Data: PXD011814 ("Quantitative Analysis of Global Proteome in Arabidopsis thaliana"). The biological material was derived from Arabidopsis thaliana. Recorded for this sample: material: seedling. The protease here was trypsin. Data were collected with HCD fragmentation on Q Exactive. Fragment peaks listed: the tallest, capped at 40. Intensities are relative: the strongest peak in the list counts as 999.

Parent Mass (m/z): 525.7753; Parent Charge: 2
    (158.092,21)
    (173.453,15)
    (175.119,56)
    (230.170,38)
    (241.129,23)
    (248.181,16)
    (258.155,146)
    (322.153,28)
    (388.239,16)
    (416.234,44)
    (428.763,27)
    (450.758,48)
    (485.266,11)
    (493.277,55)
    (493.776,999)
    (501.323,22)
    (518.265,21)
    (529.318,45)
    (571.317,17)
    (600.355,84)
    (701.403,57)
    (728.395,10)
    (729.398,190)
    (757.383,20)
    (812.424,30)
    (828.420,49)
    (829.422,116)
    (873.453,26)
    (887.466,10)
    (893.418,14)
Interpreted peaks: 158.092 is y1-NH3, 175.119 is y1, 230.170 is tag ion, 258.155 is y2-CH4SO, 322.153 is y2, 388.239 is a2, 416.234 is b2, 493.776 is precursor-CH4SO(2+), 501.323 is a3, 529.318 is b3, 571.317 is y5-CH4SO, 600.355 is b4, 701.403 is a5, 729.398 is b5
Best hit: [+229.1629]-GEIAEM[+15.9949]R
Match confidence: 99%
Elemental formula: C40[13C]4H76N11[15N]O15S | Mass error: -1.7 ppm | Share of listed intensity explained: 78% | Backbone bonds with an ion: 5 of 6